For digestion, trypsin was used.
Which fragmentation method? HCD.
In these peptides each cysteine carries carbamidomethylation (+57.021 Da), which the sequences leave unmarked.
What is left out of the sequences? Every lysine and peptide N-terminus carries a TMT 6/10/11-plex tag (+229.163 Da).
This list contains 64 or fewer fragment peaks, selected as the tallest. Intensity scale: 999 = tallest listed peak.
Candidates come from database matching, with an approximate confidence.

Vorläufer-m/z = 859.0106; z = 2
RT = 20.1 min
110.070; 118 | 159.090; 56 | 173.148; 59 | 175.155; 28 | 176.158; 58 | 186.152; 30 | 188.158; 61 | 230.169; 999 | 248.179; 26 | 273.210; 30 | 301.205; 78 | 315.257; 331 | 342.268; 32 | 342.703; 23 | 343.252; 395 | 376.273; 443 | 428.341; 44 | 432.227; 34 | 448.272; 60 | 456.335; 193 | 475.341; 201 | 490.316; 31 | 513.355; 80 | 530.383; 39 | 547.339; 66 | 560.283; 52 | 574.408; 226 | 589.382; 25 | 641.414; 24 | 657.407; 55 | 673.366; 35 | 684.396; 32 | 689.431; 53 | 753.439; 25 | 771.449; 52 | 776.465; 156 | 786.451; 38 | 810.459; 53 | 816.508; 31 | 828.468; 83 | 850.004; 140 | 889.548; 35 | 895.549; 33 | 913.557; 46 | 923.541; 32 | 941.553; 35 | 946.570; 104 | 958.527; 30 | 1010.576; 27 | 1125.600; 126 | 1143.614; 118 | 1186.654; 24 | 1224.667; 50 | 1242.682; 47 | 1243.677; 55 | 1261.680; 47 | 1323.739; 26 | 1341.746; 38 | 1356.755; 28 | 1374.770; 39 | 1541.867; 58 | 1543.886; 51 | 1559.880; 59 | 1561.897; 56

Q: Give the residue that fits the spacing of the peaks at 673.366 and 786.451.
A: Observed 113.085, residue mass 113.084, matched to leucine or isoleucine (L/I).

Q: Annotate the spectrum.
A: 376.27 [y1], 475.34 [y2], 432.23 [b2], 560.28 [b3], 673.37 [b4], 786.45 [b5], 958.53 [b7], 1242.68 [b10], 1341.75 [b11], 913.56 [y7-H2O], 1224.67 [b10-H2O], 1323.74 [b11-H2O], 850.00 [prec-H2O²⁺], 230.17 [intact tag], 1243.68 [b10+i]

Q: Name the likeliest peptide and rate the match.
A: SDQIITAINGVK
Reliability: confident

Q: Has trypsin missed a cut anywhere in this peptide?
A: No, none.

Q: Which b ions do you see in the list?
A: b2, b3, b4, b5, b7, b10 and b11.

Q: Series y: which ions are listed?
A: y1 and y2.

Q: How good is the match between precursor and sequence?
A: A theoretical m/z of 859.0166 puts the error at -7.0 ppm.